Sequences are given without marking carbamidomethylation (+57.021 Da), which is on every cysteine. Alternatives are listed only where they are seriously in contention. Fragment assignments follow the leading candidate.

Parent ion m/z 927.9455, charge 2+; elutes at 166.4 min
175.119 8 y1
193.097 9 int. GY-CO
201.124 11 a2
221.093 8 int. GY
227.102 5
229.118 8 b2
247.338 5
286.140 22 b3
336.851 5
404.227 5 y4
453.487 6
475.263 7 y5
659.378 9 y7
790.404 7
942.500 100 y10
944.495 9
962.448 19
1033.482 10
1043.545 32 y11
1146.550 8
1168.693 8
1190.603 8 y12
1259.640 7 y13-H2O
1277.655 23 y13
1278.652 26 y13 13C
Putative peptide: DLGYESFTPGEALAAASR
ID confidence: very strong
Alternatives: none in contention
Modified residues: none; Calculated monoisotopic mass: 1853.8796 Da; Mass error: -1.7 ppm; Intensity explained: 78%; Backbone bonds with an ion: 10 of 17; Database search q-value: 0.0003; Observed mass: 1853.876 Da

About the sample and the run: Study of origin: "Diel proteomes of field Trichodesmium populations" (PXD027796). Experimental condition: organism: Trichodesmium; material: colonies of mixed morphology; setting: open ocean surface, subtropical Atlantic; extract: SDS protein extract, tryptic digest. The digest was prepared with trypsin. Instrument of acquisition: Q Exactive HF.